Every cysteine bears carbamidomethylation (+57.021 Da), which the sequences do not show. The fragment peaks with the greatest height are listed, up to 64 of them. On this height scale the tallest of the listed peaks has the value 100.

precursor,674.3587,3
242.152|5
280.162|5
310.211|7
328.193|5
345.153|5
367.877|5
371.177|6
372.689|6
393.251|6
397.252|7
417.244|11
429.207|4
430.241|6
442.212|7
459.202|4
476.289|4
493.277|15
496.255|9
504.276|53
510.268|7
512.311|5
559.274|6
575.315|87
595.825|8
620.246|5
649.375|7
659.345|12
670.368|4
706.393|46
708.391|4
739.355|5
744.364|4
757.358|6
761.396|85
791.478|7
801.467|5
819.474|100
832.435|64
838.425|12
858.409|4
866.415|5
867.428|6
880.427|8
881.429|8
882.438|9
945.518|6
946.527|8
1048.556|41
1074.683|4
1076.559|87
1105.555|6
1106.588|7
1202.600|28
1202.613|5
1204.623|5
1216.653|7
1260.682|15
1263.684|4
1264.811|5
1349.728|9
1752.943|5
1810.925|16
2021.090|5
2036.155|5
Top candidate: [Delta:H(2)C(2)]-LAVTTHGLPCLAWASAQAK
Confidence: very likely, 85%
Monoisotopic mass: 2020.0564 Da | Cleavages seen: 14 of 18 | From protein: Prothrombin (F2, P00734) | Location: 225-243
Assignments: 310.211 = b3 | 371.177 = int(LPC) | 372.689 = y7-NH3++ | 393.251 = b4-H2O | 417.244 = y4 | 442.212 = int(PCLA) | 504.276 = y5 | 512.311 = b5 | 575.315 = y6 | 649.375 = b6 | 706.393 = b7 | 744.364 = y7-NH3 | 761.396 = y7 | 791.478 = a8 | 801.467 = b8-H2O | 819.474 = b8 | 832.435 = y8 | 838.425 = b16++ | 945.518 = y9 | 1076.559 = b10 | 1105.555 = y10 | 1202.600 = y11 | 1260.682 = b12 | 1810.925 = y17

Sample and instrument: Sample origin: Homo sapiens. Cleavage enzyme: trypsin. Spectrometer: timsTOF Pro. Charge deconvolution was applied to those fragments whose charge was readable.